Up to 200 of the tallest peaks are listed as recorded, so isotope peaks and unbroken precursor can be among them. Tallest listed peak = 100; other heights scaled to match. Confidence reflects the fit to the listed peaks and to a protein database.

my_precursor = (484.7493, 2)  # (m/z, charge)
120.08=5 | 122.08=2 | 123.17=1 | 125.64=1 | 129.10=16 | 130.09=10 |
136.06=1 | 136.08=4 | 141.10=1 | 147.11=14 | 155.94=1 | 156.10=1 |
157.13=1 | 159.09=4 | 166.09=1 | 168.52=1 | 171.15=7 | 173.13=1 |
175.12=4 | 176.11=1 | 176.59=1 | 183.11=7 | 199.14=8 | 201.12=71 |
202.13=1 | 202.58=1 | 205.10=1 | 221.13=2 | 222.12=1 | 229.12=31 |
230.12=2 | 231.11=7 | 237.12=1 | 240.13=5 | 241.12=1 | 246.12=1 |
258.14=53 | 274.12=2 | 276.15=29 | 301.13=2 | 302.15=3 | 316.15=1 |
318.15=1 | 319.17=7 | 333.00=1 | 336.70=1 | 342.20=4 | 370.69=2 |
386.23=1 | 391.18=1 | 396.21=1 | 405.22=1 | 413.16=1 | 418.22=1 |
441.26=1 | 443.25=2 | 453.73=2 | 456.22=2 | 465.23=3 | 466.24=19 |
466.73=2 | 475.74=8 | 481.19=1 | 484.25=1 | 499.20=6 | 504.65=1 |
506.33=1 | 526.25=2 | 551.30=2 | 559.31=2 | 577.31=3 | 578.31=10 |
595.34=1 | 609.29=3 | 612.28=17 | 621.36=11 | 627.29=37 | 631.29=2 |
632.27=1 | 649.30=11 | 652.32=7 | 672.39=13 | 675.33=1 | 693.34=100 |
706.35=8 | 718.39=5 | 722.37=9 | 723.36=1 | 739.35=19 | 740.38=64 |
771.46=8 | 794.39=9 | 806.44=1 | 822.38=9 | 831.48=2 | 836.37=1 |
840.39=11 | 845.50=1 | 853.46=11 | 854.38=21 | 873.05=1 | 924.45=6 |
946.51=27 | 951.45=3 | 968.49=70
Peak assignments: 147.11 is y1 | 276.15 is y2 | 413.16 is y3 | 526.25 is y4 | 627.29 is y5 | 740.38 is y6 | 370.69 is y6++ | 853.46 is y7 | 229.12 is b2 | 342.20 is b3 | 443.25 is b4 | 693.34 is b6 | 822.38 is b7 | 129.10 is y1-H2O | 130.09 is y1-NH3 | 258.14 is y2-H2O | 609.29 is y5-H2O | 722.37 is y6-H2O | 723.36 is y6-NH3 | 675.33 is b6-H2O | 201.12 is a2 | 794.39 is a7 | 475.74 is prec-H2O++ | 968.49 is prec | 465.23 is internal LTLD[Cation:Na] | 481.19 is internal TLD[Cation:Na]E | 202.13 is a2 M+1 | 230.12 is b2 M+1
Best match: DLLTLDEK + a sodium ion in place of a proton (+21.982 Da) (site open) 0.90
Measured neutral mass: 967.484 Da

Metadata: This sample is of Arabidopsis thaliana origin. Experimental condition: strain: Col-0; extract: anti-YFP co-immunoprecipitate. The protease used was trypsin. The spectra were recorded on Q Exactive. Note that fragments of known charge are reported as if singly charged.